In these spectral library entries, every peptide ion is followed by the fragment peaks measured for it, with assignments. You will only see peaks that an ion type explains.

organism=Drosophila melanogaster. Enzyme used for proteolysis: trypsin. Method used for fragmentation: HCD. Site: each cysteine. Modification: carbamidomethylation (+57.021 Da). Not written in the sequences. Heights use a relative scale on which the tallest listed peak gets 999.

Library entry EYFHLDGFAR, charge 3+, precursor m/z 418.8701
102.0558   51 "a1"
110.0721   409 "Imm-H"
112.0879   49 "Imm-R-NH3"
120.0815   999 "Imm-F"
136.0764   669 "Imm-Y"
158.0932   87 "y1-NH3"
175.1196   306 "y1"
177.1031   33 "int. GF-CO"
197.1174   39 "y3²⁺"
205.0984   48 "int. GF"
223.1572   73 "int. HL-CO"
229.1308   91 "y2-NH3"
246.1572   316 "y2"
251.1518   73 "int. HL"
257.1406   126 "int. FH-CO"
265.1198   49 "a2"
285.1361   404 "int. FH"
393.2266   42 "y3"
398.2212   45 "int. FHL"
399.2072   65 "y7-H2O²⁺"
408.2135   88 "y7²⁺"
450.2477   370 "y4"
547.2638   79 "y5-H2O"
559.2336   97 "b4-H2O"
565.2751   288 "y5"
660.3494   128 "y6-H2O"
672.3195   38 "b5-H2O"
678.3600   428 "y6"
787.3427   76 "b6-H2O"
844.3673   47 "b7-H2O"
Probability correct: 0.99